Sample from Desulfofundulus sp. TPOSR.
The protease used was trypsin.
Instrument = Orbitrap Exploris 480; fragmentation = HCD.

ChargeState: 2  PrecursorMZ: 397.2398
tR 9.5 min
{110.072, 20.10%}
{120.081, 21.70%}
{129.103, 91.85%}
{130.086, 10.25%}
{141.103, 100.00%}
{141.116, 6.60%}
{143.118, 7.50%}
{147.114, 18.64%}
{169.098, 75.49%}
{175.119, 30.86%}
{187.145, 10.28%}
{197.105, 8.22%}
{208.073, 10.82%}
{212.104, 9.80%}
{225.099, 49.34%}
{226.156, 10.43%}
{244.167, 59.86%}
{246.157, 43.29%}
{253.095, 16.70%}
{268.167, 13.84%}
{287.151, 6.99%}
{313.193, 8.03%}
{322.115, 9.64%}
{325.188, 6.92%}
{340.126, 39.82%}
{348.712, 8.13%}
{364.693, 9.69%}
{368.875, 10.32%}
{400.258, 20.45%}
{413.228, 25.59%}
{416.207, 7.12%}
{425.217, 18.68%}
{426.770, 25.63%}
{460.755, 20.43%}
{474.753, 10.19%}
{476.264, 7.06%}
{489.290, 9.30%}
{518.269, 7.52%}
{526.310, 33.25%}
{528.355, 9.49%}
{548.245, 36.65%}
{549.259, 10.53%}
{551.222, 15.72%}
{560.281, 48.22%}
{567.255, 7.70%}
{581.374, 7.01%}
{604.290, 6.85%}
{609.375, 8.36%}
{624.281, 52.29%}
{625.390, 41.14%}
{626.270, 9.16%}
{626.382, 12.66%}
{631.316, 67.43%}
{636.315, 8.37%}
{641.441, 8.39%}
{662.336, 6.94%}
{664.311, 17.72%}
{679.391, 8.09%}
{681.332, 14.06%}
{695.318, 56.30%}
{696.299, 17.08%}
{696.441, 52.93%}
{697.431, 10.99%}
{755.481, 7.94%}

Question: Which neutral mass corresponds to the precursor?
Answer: 792.465 Da, from (m/z − 1.00728) × 2.

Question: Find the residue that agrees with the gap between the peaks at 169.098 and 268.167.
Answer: The difference is 99.069, which corresponds to valine (V), residue mass 99.068.

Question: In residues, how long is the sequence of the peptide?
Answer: A total of 7 residues.

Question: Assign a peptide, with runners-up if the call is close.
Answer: PAVIHTR [fairly high, 95%]

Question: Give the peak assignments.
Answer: y1 (175.119); y3 (413.228); y4 (526.310); y5 (625.390); y5 2+ (313.193); y6 2+ (348.712); b2 (169.098); b3 (268.167); y6-NH3 (679.391); a2 (141.103); imm. H (110.072)